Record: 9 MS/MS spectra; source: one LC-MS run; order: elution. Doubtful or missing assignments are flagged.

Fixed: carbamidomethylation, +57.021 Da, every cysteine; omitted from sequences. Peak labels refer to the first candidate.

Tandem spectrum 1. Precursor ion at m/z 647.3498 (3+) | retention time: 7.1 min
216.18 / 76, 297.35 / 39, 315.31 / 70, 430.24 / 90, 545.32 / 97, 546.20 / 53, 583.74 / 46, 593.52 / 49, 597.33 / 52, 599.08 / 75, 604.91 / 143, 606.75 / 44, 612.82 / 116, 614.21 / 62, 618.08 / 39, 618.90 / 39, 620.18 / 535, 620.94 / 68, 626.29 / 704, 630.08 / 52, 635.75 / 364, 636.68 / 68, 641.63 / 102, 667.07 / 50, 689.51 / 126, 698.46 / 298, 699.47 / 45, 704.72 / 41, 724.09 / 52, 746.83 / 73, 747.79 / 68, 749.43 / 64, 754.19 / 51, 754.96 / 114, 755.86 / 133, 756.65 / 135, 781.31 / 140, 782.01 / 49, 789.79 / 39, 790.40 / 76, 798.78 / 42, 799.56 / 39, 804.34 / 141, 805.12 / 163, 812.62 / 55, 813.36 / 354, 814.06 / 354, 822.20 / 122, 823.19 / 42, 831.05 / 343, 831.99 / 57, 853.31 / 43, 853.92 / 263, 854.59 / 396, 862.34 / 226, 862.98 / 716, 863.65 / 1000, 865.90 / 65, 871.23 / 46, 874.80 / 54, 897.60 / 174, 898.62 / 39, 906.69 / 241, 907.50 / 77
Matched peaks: 756.65 = y6, 813.36 = y7 +G, 906.69 = y17++, 604.91 = y17+++, 754.96 = b15++, 804.34 = b16++ +V, 545.32 = a6, 897.60 = b17++ or y17-H2O++
Match: QASASKNPKTNGPINVWK
Estimated probability: 50%
Next best: something else (confidence 50%)
Measured neutral mass: 1939.028 Da

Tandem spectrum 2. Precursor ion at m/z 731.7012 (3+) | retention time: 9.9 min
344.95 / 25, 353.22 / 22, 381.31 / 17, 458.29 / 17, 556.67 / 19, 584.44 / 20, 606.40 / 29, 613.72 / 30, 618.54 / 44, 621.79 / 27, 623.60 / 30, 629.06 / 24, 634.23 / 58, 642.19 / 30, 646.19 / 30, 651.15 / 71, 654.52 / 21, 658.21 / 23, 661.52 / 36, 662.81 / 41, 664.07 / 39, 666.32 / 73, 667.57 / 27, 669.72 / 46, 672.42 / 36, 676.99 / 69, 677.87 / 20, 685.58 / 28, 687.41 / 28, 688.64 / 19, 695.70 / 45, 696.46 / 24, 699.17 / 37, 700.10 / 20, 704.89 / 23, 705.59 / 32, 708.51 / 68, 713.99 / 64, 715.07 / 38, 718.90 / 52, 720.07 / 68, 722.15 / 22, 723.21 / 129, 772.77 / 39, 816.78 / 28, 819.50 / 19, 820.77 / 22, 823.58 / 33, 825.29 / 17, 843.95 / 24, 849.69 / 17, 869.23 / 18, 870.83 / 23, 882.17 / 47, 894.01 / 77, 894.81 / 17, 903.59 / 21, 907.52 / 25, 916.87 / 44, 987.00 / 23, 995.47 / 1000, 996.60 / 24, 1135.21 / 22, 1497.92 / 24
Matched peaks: none
Match: none found
Measured neutral mass: 2192.082 Da

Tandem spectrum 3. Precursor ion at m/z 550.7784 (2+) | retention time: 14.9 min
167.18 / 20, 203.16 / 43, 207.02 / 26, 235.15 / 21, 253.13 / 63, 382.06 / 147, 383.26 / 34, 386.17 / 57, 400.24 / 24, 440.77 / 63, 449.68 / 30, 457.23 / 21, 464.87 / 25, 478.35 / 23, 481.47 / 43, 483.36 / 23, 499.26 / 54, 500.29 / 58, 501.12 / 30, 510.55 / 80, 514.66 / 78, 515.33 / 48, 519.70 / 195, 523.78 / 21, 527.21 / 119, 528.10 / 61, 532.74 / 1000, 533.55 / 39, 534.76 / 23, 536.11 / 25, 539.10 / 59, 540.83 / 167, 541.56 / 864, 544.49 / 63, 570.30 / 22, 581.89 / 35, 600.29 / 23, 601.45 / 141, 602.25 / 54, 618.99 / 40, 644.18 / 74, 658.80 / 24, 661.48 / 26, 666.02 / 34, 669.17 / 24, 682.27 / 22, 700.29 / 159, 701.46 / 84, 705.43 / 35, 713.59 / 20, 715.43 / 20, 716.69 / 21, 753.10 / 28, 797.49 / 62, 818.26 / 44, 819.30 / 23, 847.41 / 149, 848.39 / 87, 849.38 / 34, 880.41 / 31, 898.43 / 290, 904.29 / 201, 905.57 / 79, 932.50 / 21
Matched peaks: 510.55 = y4, 797.49 = y7 +DTA, 898.43 = y8 +T, 203.16 = b2 +TT, 880.41 = y8-H2O, 541.56 = precursor-H2O++
Match: TTTDTAYLSK
Estimated probability: 65%
Next best: something else (confidence 35%)
Measured neutral mass: 1099.542 Da

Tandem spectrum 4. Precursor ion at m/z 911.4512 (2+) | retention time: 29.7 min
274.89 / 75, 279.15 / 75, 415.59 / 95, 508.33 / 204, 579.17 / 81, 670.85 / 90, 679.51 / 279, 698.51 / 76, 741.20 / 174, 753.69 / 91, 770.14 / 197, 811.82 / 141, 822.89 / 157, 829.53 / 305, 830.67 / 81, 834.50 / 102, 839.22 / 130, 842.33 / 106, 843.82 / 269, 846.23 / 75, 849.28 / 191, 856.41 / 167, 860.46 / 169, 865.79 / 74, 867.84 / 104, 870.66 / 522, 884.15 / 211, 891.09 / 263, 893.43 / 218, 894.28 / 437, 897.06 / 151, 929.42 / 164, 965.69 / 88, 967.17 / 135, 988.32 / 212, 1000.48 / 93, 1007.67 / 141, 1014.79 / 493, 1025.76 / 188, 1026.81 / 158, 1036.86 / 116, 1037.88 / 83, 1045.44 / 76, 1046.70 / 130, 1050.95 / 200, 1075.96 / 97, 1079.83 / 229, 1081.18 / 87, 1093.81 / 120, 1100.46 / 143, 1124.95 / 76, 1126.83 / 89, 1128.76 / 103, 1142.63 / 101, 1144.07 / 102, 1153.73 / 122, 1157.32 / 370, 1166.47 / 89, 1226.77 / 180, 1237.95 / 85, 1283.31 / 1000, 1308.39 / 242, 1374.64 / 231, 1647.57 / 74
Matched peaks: 508.33 = y4, 579.17 = y5 +A, 1166.47 = y11, 1308.39 = y13 +AA, 842.33 = b9, 1647.57 = b17
Match: IETAVAADAVQSSAMMAR
Estimated probability: 90%
Next best: none
Calculated monoisotopic mass: 1820.8761 Da
Share of listed intensity explained: 7%
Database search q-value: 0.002
Organism: Lactiplantibacillus plantarum
Measured neutral mass: 1820.888 Da

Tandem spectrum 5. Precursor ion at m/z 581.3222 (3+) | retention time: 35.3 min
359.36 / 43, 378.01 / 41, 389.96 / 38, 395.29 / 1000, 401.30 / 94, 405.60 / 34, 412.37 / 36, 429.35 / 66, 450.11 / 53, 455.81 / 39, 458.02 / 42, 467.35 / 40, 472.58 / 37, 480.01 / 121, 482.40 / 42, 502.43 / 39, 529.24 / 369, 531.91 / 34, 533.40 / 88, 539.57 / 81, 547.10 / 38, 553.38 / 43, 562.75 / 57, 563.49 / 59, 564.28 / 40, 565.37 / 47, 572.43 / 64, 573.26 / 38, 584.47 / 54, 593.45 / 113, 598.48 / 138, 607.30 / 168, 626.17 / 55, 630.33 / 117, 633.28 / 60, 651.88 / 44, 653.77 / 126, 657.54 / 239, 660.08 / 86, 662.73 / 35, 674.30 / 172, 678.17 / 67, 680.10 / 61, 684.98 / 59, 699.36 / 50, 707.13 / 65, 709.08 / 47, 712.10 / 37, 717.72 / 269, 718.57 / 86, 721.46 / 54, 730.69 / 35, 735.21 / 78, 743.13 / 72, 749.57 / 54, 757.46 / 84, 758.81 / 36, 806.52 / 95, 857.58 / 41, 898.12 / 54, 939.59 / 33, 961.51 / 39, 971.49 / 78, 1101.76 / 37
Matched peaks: 401.30 = y3 +LLR, 529.24 = y5 +GA, 857.58 = y8 +DNV, 429.35 = y8++, 757.46 = b7, 607.30 = b12++, 553.38 = b5-H2O, 598.48 = b12-H2O++
Match: KTLDLGEAGDNVGALLR
Estimated probability: 65%
Next best: something else (confidence 35%)
Measured neutral mass: 1740.945 Da

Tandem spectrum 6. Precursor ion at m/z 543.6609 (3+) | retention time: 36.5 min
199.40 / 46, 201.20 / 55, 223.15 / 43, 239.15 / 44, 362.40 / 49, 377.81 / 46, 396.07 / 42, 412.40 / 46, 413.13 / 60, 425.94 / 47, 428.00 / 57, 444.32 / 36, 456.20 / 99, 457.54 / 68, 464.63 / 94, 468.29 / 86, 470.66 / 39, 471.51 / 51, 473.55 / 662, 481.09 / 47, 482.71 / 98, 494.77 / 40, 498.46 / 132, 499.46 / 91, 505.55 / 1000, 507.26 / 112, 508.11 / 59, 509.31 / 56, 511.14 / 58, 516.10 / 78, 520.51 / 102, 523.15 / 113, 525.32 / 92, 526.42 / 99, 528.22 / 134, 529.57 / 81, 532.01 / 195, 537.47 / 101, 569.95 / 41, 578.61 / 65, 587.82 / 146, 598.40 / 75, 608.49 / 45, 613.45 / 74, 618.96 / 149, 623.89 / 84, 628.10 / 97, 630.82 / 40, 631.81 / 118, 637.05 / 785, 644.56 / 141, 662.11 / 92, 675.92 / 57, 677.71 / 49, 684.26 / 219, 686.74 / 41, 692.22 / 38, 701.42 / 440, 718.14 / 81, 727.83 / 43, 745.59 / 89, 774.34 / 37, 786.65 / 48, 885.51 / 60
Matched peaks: 644.56 = y5, 745.59 = y6 +T, 473.55 = y8++ +SL, 587.82 = y10++ +ID, 637.05 = y11++ +V, 701.42 = y12++ +K, 505.55 = y13+++ +L, 456.20 = b4, 684.26 = b6 +ID, 628.10 = y11-H2O++, 201.20 = a2
Match: DLKVIDSLTKQLQK
Estimated probability: 90%
Next best: none
Calculated monoisotopic mass: 1627.9509 Da
Share of listed intensity explained: 50%
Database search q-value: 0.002
Organism: Lactiplantibacillus plantarum
Measured neutral mass: 1627.961 Da

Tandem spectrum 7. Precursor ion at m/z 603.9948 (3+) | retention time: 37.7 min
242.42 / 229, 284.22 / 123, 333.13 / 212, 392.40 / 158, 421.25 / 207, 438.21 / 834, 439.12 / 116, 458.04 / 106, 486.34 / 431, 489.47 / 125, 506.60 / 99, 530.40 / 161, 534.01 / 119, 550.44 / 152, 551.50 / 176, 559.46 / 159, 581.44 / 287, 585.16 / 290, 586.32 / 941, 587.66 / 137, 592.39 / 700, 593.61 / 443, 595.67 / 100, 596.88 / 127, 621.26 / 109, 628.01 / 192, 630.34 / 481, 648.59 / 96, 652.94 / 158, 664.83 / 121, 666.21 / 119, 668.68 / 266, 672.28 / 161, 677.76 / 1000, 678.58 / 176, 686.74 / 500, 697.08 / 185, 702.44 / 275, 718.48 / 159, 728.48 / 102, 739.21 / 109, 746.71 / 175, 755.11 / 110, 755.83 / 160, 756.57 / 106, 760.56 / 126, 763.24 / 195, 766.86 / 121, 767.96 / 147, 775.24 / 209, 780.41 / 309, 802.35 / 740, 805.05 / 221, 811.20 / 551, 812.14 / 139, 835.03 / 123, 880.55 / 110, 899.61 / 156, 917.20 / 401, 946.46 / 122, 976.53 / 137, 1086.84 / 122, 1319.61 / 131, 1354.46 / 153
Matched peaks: 438.21 = y3 +YQK, 551.50 = y4 +I, 780.41 = y6 +QT, 755.11 = y14++, 811.20 = y15++ +L, 775.24 = b8, 917.20 = b10 +AA, 630.34 = b13++ +LQT, 686.74 = b14++ +I, 421.25 = y3-NH3, 284.22 = b3-H2O, 621.26 = b13-H2O++, 677.76 = b14-H2O++, 439.12 = y3 isotope
Match: STLSSADIAALQTIYQK
Estimated probability: 90%
Next best: none
Calculated monoisotopic mass: 1808.9520 Da
Share of listed intensity explained: 33%
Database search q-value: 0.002
Organism: Lactiplantibacillus plantarum
Measured neutral mass: 1808.963 Da

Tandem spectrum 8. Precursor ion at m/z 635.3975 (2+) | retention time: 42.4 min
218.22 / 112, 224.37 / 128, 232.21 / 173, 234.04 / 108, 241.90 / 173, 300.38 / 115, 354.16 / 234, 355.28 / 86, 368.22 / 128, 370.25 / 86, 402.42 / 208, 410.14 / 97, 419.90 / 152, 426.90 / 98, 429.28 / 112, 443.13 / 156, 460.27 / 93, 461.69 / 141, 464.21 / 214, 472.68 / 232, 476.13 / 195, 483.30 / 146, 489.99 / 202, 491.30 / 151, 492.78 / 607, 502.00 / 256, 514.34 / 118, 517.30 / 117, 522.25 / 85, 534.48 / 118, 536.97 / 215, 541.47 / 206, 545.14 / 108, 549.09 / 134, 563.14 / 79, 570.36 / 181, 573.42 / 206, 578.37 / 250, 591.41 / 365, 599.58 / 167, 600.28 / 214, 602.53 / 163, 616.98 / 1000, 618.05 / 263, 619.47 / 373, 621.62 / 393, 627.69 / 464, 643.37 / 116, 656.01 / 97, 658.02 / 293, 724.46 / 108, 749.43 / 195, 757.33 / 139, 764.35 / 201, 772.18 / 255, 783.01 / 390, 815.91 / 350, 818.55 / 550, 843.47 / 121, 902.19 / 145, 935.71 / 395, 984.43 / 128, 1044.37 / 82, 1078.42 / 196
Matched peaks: none
Match: unidentified
Measured neutral mass: 1268.780 Da

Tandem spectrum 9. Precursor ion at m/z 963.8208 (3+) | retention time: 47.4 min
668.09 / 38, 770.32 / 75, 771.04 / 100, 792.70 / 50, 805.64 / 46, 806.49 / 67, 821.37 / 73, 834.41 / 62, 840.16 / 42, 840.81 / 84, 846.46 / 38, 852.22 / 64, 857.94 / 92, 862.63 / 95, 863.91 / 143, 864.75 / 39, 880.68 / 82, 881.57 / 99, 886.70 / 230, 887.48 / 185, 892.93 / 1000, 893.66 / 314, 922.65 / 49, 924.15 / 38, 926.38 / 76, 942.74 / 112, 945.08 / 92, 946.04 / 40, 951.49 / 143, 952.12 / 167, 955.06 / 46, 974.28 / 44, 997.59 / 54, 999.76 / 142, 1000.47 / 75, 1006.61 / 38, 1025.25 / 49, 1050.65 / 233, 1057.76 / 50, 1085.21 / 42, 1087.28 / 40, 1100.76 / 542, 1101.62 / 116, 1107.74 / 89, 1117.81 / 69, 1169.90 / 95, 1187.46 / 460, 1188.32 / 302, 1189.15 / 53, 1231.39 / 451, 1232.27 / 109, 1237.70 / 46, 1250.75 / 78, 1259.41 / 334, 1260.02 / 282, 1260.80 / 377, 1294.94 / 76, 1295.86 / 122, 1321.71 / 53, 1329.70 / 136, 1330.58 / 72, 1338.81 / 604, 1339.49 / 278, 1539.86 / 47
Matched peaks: none
Match: none found
Measured neutral mass: 2888.441 Da

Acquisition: The sample analysed here came from Lactiplantibacillus plantarum WCFS1. Culture supernatant proteins TCA-precipitated, SDS-PAGE, five gel slices per sample, in-gel trypsin digestion, C18 cleanup, nanoLC (EASY-nLC) on LTQ Orbitrap XL, label-free quantitation. Experimental condition: strain: WCFS1; material: culture supernatant proteins; medium: chemically defined medium; extract: TCA precipitation, SDS-PAGE gel slices; genotype: lgt deletion mutant; fraction: gel slice 5. Enzyme used for proteolysis: trypsin. Fragment ions were generated by CID. Fragment tolerance: 0.5 m/z.